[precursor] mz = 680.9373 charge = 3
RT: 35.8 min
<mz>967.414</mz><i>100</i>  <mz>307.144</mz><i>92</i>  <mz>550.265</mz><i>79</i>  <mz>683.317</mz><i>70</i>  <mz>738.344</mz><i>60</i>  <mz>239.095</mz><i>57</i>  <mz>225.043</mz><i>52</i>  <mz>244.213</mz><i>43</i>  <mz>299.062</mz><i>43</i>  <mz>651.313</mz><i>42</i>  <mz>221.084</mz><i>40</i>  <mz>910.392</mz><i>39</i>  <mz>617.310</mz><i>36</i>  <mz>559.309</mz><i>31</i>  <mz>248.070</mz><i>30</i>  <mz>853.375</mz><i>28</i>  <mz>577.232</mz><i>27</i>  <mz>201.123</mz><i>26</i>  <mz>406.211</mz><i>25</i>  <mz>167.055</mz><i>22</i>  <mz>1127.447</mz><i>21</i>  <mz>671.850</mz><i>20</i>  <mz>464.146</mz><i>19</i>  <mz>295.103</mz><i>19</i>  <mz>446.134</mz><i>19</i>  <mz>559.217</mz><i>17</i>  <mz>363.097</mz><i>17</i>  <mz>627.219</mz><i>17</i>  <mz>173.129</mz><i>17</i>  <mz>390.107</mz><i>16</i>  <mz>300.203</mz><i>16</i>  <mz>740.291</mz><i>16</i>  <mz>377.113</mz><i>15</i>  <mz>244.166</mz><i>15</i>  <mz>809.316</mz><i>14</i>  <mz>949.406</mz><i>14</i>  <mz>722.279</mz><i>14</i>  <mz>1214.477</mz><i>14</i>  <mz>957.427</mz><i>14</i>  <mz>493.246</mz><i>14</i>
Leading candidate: LSC[+57.0215]DTYSSC[+57.0215]GGDSTGSVC[+57.0215]K
How sure: 99%
Competing matches: -
Formula: C78H125N23O35S3; Calculated monoisotopic mass: 2039.7871 Da; Intensity explained: 60%; Backbone bonds with an ion: 14 of 18; Measured neutral mass: 2039.790 Da
Ions assigned: 307.144 y2; 406.211 y3; 493.246 y4; 550.265 y5; 651.313 y6; 738.344 y7; 853.375 y8; 910.392 y9; 967.414 y10; 1127.447 y11; 1214.477 y12; 201.123 b2; 577.232 b5; 740.291 b6; 949.406 y10-H2O; 559.217 b5-H2O; 722.279 b6-H2O; 809.316 b7-H2O; 173.129 a2; 248.070 SC[+57.0215] internal; 363.097 SC[+57.0215]D internal; 377.113 C[+57.0215]DT internal; 390.107 C[+57.0215]GGD internal; 464.146 SC[+57.0215]DT internal

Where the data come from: In terms of species, the sample is from Entamoeba histolytica HM-1:IMSS. Proteolysis: trypsin. Which instrument? Orbitrap Fusion Lumos.